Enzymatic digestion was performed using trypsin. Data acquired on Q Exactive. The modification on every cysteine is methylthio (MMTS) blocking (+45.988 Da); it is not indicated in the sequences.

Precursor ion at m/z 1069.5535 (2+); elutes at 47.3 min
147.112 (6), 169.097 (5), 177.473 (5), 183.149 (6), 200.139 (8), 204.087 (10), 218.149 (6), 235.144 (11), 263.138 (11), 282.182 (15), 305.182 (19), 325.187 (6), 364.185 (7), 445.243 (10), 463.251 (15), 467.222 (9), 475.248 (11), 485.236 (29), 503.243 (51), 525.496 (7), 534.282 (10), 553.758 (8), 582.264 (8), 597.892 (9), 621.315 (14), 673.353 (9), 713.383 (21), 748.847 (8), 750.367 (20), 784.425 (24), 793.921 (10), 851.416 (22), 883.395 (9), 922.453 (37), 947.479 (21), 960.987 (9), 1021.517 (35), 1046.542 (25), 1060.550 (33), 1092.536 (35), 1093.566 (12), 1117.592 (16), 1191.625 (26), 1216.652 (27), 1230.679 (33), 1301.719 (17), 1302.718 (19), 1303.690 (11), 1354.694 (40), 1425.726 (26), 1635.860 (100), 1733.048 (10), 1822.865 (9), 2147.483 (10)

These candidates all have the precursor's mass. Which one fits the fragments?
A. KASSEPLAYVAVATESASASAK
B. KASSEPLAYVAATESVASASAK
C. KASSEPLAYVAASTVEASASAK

Choice A (KASSEPLAYVAVATESASASAK). Counting the matched b and y ions gives 24 for A, 19 for B and 19 for C.

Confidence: confident
Matched peaks: [(147.11, "y1"), (200.14, "b2"), (218.15, "y2"), (235.14, "int(YV-CO)"), (263.14, "int(YV)"), (282.18, "int(PLA)"), (305.18, "y3"), (445.24, "y5-H2O"), (463.25, "y5"), (475.25, "a5"), (485.24, "b5-H2O"), (503.24, "b5"), (534.28, "y6"), (621.32, "y7"), (713.38, "b7"), (750.37, "y8"), (784.43, "b8"), (793.92, "b16-H2O²⁺"), (851.42, "y9"), (922.45, "y10"), (947.48, "b9"), (960.99, "b20²⁺"), (1021.52, "y11"), (1046.54, "b10"), (1060.55, "p-H2O²⁺"), (1092.54, "y12"), (1117.59, "b11"), (1191.63, "y13"), (1216.65, "b12"), (1354.69, "y14"), (1425.73, "y15"), (1635.86, "y17")]